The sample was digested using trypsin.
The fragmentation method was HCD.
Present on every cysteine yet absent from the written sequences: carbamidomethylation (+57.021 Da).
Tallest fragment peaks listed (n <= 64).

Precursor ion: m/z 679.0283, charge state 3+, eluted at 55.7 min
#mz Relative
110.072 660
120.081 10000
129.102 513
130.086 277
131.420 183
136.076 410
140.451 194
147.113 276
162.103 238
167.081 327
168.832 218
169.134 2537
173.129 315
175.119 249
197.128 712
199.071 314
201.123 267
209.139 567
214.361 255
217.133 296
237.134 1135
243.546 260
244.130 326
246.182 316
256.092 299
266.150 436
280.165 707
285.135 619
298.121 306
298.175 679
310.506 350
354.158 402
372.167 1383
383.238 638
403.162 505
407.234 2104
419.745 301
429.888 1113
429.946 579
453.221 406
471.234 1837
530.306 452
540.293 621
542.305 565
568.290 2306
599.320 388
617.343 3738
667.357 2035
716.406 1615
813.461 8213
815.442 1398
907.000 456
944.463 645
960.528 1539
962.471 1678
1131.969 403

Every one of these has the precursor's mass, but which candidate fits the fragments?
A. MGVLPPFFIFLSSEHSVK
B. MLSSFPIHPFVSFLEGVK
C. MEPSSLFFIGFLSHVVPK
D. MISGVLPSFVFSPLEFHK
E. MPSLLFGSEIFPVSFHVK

Answer: E

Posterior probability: 99%
Assignments: imm H 110.072, imm F 120.081, y1-H2O 129.102, y1-NH3 130.086, y1 147.113, internal PV-CO 169.134, internal SL-CO 173.129, internal PV 197.128, internal SL 201.123, internal HV-CO 209.139, internal HV 237.134, y2 246.182, internal PSL-H2O 280.165, internal FH 285.135, b3-H2O 298.121, internal PSL 298.175, internal SFH-H2O 354.158, internal SFH 372.167, y3 383.238, y7++ 407.234, internal VSFH 471.234, y4 530.306, b5 542.305, internal PVSFH 568.290, y5-H2O 599.320, y5 617.343, internal PVSFHV 667.357, y6 716.406, y7 813.461, b9-H2O 944.463, y8 960.528, b9 962.471